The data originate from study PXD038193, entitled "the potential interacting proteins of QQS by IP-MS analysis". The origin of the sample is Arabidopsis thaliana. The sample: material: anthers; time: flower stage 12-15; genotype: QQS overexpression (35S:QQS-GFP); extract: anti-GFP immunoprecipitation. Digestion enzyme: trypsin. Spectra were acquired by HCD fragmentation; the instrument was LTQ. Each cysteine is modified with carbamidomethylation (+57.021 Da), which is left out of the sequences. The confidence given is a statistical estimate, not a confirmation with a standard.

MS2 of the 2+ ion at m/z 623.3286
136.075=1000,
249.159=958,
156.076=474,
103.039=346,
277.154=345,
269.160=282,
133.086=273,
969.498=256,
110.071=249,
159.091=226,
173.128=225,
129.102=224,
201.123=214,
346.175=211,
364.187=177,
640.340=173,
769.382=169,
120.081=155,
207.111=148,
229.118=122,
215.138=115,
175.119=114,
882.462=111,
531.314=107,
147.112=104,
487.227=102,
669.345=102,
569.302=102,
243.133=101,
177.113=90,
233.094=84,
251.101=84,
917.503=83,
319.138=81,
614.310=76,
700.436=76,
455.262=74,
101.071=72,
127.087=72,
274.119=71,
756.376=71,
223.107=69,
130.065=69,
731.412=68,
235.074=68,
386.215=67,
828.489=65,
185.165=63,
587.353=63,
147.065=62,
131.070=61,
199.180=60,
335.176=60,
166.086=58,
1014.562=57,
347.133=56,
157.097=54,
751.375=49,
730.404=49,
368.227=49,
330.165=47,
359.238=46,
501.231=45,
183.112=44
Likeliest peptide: LYSLEANSVIH, probability 0.99
PTMs: none | Theoretical neutral mass: 1244.6401 Da | Precursor error: +2.0 ppm | Backbone bonds with an ion: 9 of 10 | Termini: one end was not made by the enzyme
Peak identities: 156.076 (y1 +H); 269.160 (y2 +I); 368.227 (y3 +V); 455.262 (y4 +S); 569.302 (y5 +N); 640.340 (y6 +A); 769.382 (y7 +E); 882.462 (y8 +L); 969.498 (y9 +S); 277.154 (b2 +LY); 364.187 (b3 +S); 751.375 (y7-H2O); 346.175 (b3-H2O); 249.159 (a2); 173.128 (int SL-CO); 183.112 (int SL-H2O); 201.123 (int SL); 215.138 (int LE-CO); 223.107 (int YS-CO); 243.133 (int LE); 251.101 (int YS); 330.165 (int SLE); 110.071 (H immonium); 136.075 (Y immonium)